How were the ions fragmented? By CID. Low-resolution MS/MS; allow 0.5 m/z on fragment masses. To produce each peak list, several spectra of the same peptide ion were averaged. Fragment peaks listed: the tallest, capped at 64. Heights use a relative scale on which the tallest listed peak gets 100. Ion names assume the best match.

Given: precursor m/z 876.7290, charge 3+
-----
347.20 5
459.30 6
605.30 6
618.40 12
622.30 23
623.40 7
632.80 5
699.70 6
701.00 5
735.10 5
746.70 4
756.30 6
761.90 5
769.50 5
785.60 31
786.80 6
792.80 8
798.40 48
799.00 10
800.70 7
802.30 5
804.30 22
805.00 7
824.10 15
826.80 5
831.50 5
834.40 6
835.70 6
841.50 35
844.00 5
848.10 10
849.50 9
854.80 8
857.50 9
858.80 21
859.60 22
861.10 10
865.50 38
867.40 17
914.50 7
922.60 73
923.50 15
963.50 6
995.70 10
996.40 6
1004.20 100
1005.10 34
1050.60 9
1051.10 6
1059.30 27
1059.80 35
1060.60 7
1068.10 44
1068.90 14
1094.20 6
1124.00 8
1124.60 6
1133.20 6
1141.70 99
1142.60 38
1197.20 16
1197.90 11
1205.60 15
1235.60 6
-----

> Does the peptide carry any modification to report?
Yes, the peptide bears carbamidomethylation on C8.

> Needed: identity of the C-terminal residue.
That is arginine (R).

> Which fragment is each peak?
347.20: b3
459.30: y3
618.40: y11²⁺
622.30: y4 or b5
785.60: y14²⁺
804.30: y20³⁺
831.50: y6-NH3
865.50: y15²⁺
922.60: y16²⁺
963.50: y7
1004.20: y17²⁺ or b18²⁺
1050.60: y8
1068.10: y18²⁺
1141.70: y19²⁺
1205.60: y20²⁺
1235.60: y11

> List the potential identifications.
FAQFQYNC[Carbamidomethyl]GNYGGASDLLYHFR
Est. probability: 0.99

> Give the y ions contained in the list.
y3, y7, y8, y11, y14, y15, y16, y18, y19 and y20.